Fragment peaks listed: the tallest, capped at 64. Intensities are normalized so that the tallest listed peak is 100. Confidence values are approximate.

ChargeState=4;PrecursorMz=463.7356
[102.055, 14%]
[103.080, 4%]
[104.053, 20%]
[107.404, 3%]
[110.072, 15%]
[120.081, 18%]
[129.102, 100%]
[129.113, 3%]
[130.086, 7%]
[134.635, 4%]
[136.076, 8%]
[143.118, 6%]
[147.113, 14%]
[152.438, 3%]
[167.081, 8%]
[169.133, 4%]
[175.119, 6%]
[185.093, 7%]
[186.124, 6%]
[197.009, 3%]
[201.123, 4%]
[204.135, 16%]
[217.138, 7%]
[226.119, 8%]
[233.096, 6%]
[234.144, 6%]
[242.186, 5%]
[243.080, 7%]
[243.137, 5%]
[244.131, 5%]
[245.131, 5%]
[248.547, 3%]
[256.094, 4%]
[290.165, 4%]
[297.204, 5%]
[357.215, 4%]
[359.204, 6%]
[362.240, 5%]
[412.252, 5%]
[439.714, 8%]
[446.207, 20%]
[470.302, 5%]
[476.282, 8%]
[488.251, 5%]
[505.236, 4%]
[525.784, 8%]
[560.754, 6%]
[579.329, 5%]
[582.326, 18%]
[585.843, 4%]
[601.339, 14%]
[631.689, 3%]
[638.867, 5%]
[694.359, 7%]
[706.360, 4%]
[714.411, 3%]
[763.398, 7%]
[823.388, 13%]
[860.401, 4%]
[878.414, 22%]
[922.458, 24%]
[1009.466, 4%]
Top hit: IDKLMIEMDGTENKSK, probability 0.99
Chemical formula: C77H134N20O28S2
Mass error: +0.8 ppm
Bonds covered: 12 of 15
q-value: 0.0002
Protein match: Alpha-enolase (ENO1, P06733)
Labelled peaks:
[102.055, 14%] [immonium E]
[103.080, 4%] [n/a]
[104.053, 20%] [immonium M]
[107.404, 3%] [n/a]
[110.072, 15%] [n/a]
[120.081, 18%] [n/a]
[129.102, 100%] [y1-H2O]
[129.113, 3%] [n/a]
[130.086, 7%] [y1-NH3]
[134.635, 4%] [n/a]
[136.076, 8%] [n/a]
[143.118, 6%] [n/a]
[147.113, 14%] [y1]
[152.438, 3%] [n/a]
[167.081, 8%] [n/a]
[169.133, 4%] [n/a]
[175.119, 6%] [n/a]
[185.093, 7%] [n/a]
[186.124, 6%] [n/a]
[197.009, 3%] [n/a]
[201.123, 4%] [a2]
[204.135, 16%] [n/a]
[217.138, 7%] [n/a]
[226.119, 8%] [n/a]
[233.096, 6%] [n/a]
[234.144, 6%] [y2]
[242.186, 5%] [n/a]
[243.080, 7%] [n/a]
[243.137, 5%] [n/a]
[244.131, 5%] [n/a]
[245.131, 5%] [n/a]
[248.547, 3%] [n/a]
[256.094, 4%] [n/a]
[290.165, 4%] [n/a]
[297.204, 5%] [n/a]
[357.215, 4%] [b3]
[359.204, 6%] [n/a]
[362.240, 5%] [y3]
[412.252, 5%] [n/a]
[439.714, 8%] [y8²⁺]
[446.207, 20%] [n/a]
[470.302, 5%] [b4]
[476.282, 8%] [y4]
[488.251, 5%] [int DKLM]
[505.236, 4%] [y9²⁺]
[525.784, 8%] [n/a]
[560.754, 6%] [y10-H2O²⁺]
[579.329, 5%] [n/a]
[582.326, 18%] [n/a]
[585.843, 4%] [n/a]
[601.339, 14%] [b5]
[631.689, 3%] [n/a]
[638.867, 5%] [n/a]
[694.359, 7%] [n/a]
[706.360, 4%] [y6]
[714.411, 3%] [b6]
[763.398, 7%] [y7]
[823.388, 13%] [n/a]
[860.401, 4%] [y8-H2O]
[878.414, 22%] [y8]
[922.458, 24%] [n/a]
[1009.466, 4%] [y9]

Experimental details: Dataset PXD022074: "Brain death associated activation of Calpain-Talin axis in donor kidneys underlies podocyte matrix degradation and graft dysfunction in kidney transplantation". Derived from Homo sapiens. Conditions of this sample: run type: fraction series; material: kidney cortex biopsy, pooled; fraction: gel slice 14. The protein sample was treated with trypsin for digestion. Instrument used: Q Exactive HF.